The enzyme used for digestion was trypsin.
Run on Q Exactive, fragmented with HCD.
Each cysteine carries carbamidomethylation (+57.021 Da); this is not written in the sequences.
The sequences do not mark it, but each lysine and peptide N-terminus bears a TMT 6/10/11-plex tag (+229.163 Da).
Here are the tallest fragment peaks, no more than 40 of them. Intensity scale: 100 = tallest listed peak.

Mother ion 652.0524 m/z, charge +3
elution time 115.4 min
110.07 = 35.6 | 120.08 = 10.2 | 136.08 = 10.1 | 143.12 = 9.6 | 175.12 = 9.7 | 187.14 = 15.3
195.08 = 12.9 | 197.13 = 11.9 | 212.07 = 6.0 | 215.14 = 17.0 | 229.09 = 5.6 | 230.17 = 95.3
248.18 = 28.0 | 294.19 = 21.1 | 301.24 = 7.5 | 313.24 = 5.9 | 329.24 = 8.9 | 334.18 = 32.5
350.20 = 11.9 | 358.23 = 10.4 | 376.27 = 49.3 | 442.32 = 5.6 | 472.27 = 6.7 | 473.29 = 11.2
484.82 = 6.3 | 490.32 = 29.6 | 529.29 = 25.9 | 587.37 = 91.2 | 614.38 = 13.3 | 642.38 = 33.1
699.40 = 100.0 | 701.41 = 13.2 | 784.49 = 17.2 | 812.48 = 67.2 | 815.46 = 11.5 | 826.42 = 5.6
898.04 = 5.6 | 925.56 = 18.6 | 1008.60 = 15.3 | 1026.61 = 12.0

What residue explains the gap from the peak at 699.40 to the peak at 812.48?
A residue mass of 113.08, that of leucine or isoleucine (L/I), matches the observed gap of 113.08.

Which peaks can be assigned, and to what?
187.14 = int. LT-CO | 197.13 = int. LT-H2O | 215.14 = int. LT | 229.09 = int. NN | 230.17 = intact tag | 294.19 = y3²⁺ | 358.23 = b1 | 376.27 = y1 | 472.27 = b2 | 473.29 = y2-NH3 | 490.32 = y2 | 529.29 = b3 | 587.37 = y3 | 614.38 = a4 | 642.38 = b4 | 699.40 = b5 | 701.41 = y4 | 784.49 = a6 | 812.48 = b6 | 815.46 = y5 | 925.56 = b7 | 1008.60 = b8-H2O | 1026.61 = b8

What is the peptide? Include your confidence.
QNGIGILTLNNPNK, secure, 99%